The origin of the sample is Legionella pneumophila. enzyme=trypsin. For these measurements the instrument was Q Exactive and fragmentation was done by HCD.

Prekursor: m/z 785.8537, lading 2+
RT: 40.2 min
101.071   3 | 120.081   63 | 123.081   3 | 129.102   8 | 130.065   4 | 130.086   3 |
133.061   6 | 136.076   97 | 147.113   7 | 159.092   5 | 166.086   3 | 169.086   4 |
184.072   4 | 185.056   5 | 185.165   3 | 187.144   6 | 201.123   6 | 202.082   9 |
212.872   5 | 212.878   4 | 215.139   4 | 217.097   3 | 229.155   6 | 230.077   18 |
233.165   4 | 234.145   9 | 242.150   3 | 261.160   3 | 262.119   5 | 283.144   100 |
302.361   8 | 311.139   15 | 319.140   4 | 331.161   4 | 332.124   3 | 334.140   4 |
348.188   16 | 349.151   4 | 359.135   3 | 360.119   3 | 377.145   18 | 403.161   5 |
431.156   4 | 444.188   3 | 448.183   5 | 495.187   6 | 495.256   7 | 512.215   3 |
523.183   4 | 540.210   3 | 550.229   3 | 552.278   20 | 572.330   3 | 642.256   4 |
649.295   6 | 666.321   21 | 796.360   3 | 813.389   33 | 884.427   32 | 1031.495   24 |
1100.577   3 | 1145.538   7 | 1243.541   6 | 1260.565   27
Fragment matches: 147.113 y1, 234.145 y2, 348.188 y3, 495.256 y4, 552.278 y5, 666.321 y6, 813.389 y7, 884.427 y8, 1031.495 y9, 1145.538 y10, 1260.565 y11, 311.139 b2, 540.210 b4, 129.102 y1-H2O, 130.086 y1-NH3, 331.161 y3-NH3, 649.295 y6-NH3, 796.360 y7-NH3, 1243.541 y11-NH3, 523.183 b4-NH3, 283.144 a2, 512.215 a4, 184.072 internal NS-H2O, 202.082 internal NS, 230.077 internal N[Deamidated]N, 262.119 internal NF, 319.140 internal FNG, 349.151 internal FNS, 377.145 internal FN[Deamidated]N, 448.183 internal N[Deamidated]NFA, 120.081 Imm-F, 136.076 Imm-Y
Ranked matches: {"YFN[Deamidated]NFAFNGFNSK": 0.95}
Molecular formula: C75H95N17O21 | Calculated monoisotopic mass: 1569.6888 Da | Error: +2.5 ppm | Bonds covered: 11 of 12 | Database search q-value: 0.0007 | Order not fixed by the main ion series: Y1-F2